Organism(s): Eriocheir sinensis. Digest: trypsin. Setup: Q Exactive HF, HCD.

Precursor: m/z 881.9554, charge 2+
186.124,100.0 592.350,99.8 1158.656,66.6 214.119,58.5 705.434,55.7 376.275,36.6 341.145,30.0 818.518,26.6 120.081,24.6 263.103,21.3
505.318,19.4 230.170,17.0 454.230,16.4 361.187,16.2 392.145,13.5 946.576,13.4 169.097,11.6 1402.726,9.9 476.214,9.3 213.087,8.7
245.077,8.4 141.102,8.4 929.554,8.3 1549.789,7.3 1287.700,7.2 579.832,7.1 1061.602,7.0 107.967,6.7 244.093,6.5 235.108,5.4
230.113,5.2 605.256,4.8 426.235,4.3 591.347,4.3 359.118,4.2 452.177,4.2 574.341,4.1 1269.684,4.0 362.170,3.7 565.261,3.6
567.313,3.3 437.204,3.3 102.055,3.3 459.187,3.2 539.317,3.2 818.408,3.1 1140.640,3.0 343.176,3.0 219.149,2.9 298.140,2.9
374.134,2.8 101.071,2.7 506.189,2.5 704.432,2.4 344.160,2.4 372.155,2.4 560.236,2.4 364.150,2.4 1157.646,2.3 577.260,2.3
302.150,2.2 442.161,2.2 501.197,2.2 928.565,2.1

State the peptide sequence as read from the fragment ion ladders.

The precursor's neutral mass is 1761.896 Da, given m/z 881.9554 and charge 2+.

The y ladder begins at 19.018 (water plus a proton) and is read from the C-terminus:
y1 376.275: +357.257 = K(+229.16)
y2 505.318: +129.043 = E
y3 592.350: +87.032 = S
y4 705.434: +113.084 = L/I
y5 818.518: +113.084 = L/I
y6 946.576: +128.058 = Q
y7 1061.602: +115.026 = D
y8 1158.656: +97.054 = P
y9 1287.700: +129.044 = E
y10 1402.726: +115.026 = D
y11 1549.789: +147.063 = F
Last y -> MH+ (whole peptide): 213.11 = a gap that could be G + R, or N + V

b ladder from the N-terminus, baseline proton = 1.007:
b2 214.119: +213.112 = a gap that could be G + R, or N + V
b3 361.187: +147.068 = F
b4 476.214: +115.027 = D
b5 605.256: +129.042 = E

What the steps support is [gap 213.112]FDEPDQLLSEK(tmt); they leave the rest open. Each L may be isoleucine.

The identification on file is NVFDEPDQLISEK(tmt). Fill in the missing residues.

- NV: calculated 213.111, observed 213.112
Peptide mass: 1761.899 Da (calculated).

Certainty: 99%
Marked peaks: 376.275 = y1; 505.318 = y2; 592.350 = y3; 705.434 = y4; 818.518 = y5; 946.576 = y6; 1061.602 = y7; 1158.656 = y8; 579.832 = y8^2; 1287.700 = y9; 1402.726 = y10; 1549.789 = y11; 214.119 = b2; 361.187 = b3; 476.214 = b4; 605.256 = b5; 574.341 = y3-18; 928.565 = y6-18; 929.554 = y6-17; 1140.640 = y8-18; 1269.684 = y9-18; 343.176 = b3-18; 344.160 = b3-17; 459.187 = b4-17; 186.124 = a2; 577.260 = a5; 213.087 = int PD; 235.108 = int FD-28; 244.093 = int DQ; 245.077 = int DE; 263.103 = int FD; 341.145 = int PDQ; 362.170 = int VFD; 374.134 = int FDE-18; 392.145 = int FDE; 454.230 = int PDQL; 567.313 = int PDQLI; 101.071 = Q immonium; 102.055 = E immonium; 120.081 = F immonium; 230.170 = tag ion